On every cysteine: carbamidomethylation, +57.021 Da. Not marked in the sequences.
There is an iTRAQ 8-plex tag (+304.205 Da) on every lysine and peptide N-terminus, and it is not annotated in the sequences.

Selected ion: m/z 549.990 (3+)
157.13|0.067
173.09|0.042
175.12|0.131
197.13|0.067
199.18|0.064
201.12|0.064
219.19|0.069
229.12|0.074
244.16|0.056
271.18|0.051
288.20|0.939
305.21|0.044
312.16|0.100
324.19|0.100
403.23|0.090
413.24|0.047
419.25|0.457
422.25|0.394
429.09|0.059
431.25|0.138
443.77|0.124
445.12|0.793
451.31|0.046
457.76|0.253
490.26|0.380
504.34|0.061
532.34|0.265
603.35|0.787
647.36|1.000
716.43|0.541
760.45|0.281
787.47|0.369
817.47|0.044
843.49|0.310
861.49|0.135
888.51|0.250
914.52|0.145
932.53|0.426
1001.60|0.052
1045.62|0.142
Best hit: NIDLTAIISDLR
Estimated probability: 0.99
Observed mass: 1646.948 Da
Residues whose order the peaks leave open: none
Assignments: [(173.09, "internal TA"), (175.12, "y1"), (201.12, "internal IS"), (229.12, "internal ID"), (271.18, "y2-NH3"), (288.20, "y2"), (305.21, "tag ion"), (403.23, "y3"), (419.25, "b1"), (490.26, "y4"), (504.34, "a2"), (532.34, "b2"), (603.35, "y5"), (647.36, "b3"), (716.43, "y6"), (760.45, "b4"), (787.47, "y7"), (843.49, "b5-H2O"), (861.49, "b5"), (888.51, "y8"), (914.52, "b6-H2O"), (932.53, "b6"), (1001.60, "y9"), (1045.62, "b7")]

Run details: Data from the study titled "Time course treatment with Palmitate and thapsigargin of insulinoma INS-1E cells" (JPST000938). Material from Rattus rattus was analysed. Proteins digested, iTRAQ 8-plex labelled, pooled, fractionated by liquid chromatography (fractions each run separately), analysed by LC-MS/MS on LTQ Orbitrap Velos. Sample conditions: material: INS-1E insulinoma cells; strain: INS-1E. The enzyme used for digestion was trypsin. MS instrument: LTQ Orbitrap Velos | fragmentation: HCD.